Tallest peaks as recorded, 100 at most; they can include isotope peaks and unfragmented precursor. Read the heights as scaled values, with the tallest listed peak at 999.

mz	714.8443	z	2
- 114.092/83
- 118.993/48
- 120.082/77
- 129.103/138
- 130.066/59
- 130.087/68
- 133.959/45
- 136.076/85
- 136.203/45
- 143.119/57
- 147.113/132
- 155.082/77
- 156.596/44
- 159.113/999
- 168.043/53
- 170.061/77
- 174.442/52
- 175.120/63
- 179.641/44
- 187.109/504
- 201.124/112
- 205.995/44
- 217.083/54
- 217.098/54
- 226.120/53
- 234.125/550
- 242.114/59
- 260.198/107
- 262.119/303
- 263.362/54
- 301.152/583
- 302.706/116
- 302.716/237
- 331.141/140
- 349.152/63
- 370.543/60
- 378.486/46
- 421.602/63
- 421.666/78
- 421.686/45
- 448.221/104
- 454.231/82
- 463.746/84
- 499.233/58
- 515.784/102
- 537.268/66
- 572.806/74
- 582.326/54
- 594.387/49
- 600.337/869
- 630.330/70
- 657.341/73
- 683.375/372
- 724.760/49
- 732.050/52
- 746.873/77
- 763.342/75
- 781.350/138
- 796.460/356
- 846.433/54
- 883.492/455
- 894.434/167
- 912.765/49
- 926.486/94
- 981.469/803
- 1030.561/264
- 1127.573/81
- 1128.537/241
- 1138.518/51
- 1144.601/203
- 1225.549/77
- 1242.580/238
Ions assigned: 159.11 (a2) | 600.34 (y5) | 981.47 (y8) | 301.15 (b3) | 234.13 (internal NF-CO) | 187.11 (b2) | 883.49 (y8-H3PO4) | 683.38 (y6-H3PO4) | 796.46 (y7-H3PO4) | 262.12 (internal NF) | 1030.56 (y9-H3PO4) | 1128.54 (y9) | 1242.58 (y10) | 1144.60 (y10-H3PO4) | 894.43 (y7) | 331.14 (internal NFS-H2O) | 781.35 (y6) | 129.10 (y1-H2O) | 147.11 (y1) | 201.12 (internal SL) | 260.20 (y2) | 448.22 (b4) | 515.78 (y9-H3PO4²⁺) | 454.23 (internal PNEI) | 1225.55 (y10-NH3) | 120.08 (imm. F) | 763.34 (y6-H2O) | 572.81 (y10-H3PO4²⁺) | 630.33 (b6-H2O) | 130.09 (y1-NH3) | 349.15 (internal NFS) | 582.33 (y5-H2O)
Interpretation: SVNFSLT[Phospho]PNEIK, 99%
PTMs: phosphorylation on T7
Elemental formula: C60H98N15O23P
Monoisotopic mass: 1427.6698 Da
Error: +3.0 ppm
Cleavages seen: 8 of 11
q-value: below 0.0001
Protein match: Microtubule-associated protein 1B (MAP1B, P46821)
Species: Homo sapiens
Measured neutral mass: 1427.674 Da
Residues the ladder does not order: S1-V2, P8-E10

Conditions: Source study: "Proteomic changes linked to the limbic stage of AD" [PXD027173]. The sample was sourced from Homo sapiens. Conditions of this sample: material: brain tissue, perirhinal cortex; clinical group: Alzheimer's disease (Braak stage III-IV); extract: Fe(III)-IMAC phosphopeptide enrichment. Proteins were digested with trypsin. Fragmentation was carried out by HCD, with Q Exactive HF as the instrument.